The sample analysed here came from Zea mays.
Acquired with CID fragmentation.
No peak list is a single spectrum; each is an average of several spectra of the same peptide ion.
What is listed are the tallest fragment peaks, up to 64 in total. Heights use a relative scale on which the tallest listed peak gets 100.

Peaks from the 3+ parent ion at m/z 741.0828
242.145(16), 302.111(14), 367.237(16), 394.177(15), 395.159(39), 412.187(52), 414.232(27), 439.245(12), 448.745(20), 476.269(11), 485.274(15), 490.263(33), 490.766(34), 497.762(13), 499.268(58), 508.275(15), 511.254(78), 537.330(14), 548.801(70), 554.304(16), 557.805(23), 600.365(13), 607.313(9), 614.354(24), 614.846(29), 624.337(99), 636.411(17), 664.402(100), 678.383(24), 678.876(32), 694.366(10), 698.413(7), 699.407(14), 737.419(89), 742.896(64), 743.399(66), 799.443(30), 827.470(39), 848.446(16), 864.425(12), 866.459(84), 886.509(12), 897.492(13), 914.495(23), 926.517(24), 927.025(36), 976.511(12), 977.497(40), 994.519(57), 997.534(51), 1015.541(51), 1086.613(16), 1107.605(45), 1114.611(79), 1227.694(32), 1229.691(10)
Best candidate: RPIPSIYSTVLQELLVQQH 99%
Share of listed intensity explained: 85%
Cleavages seen: 12 of 18
Order not shown by the fragments: R1-I3, P4-I6, Q17-H19
Fragment matches:
412.187 → y3 +QQH
511.254 → y4 +V
624.337 → y5 +L
737.419 → y6 +L
866.459 → y7 +E
994.519 → y8 +Q
497.762 → y8²⁺
1107.605 → y9 +L
554.304 → y9²⁺
367.237 → b3 +RPI
664.402 → b6 +PSI
827.470 → b7 +Y
414.232 → b7²⁺
914.495 → b8 +S
1015.541 → b9 +T
508.275 → b9²⁺
1114.611 → b10 +V
557.805 → b10²⁺
1227.694 → b11 +L
614.354 → b11²⁺
678.383 → b12²⁺ +Q
742.896 → b13²⁺ +E
799.443 → b14²⁺ +L
394.177 → y3-H2O
395.159 → y3-NH3
607.313 → y5-NH3
848.446 → y7-H2O
976.511 → y8-H2O
977.497 → y8-NH3
448.745 → b8-H2O²⁺
997.534 → b9-H2O
499.268 → b9-H2O²⁺
548.801 → b10-H2O²⁺
636.411 → a6
886.509 → a8
1086.613 → a10
242.145 → int LQ
614.846 → b11²⁺ iso1
678.876 → b12²⁺ iso1
743.399 → b13²⁺ iso1